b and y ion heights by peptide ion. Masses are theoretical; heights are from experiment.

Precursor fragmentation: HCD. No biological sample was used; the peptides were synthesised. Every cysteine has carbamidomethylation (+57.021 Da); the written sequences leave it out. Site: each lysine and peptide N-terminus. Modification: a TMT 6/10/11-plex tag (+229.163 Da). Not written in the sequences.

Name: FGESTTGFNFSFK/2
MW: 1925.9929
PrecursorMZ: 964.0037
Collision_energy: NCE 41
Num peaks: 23
376.28 96 y1
377.24 71 b1
434.26 48 b2
523.34 55 y2
563.30 100 b3
610.38 54 y3
650.33 51 b4
751.38 35 b5
757.44 29 y4
852.43 25 b6
871.49 18 y5
909.45 42 b7
1018.56 7 y6
1056.52 19 b8
1075.58 14 y7
1170.56 32 b9
1176.63 7 y8
1277.67 3 y9
1317.63 5 b10
1364.70 3 y10
1404.66 3 b11
1550.77 2 y12
1551.73 1 b12

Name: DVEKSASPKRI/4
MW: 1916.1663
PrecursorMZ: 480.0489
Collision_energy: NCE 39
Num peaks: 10
248.18 22 y4³⁺
345.20 78 b1
444.27 67 b2
448.96 33 y8³⁺
465.79 89 b4²⁺
509.30 89 b5²⁺
525.00 78 y10³⁺
544.00 100 b9³⁺
544.82 67 b6²⁺
573.31 33 b3

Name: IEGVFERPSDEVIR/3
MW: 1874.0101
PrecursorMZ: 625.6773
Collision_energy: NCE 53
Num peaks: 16
175.12 100 y1
288.20 11 y2
343.25 36 b1
387.27 19 y3
472.30 46 b2
516.31 30 y4
529.32 79 b3
530.80 3 b7²⁺
622.85 1 b9²⁺
628.39 31 b4
631.34 4 y5
680.36 11 b10²⁺
718.37 9 y6
775.46 7 b5
815.43 13 y7
904.50 4 b6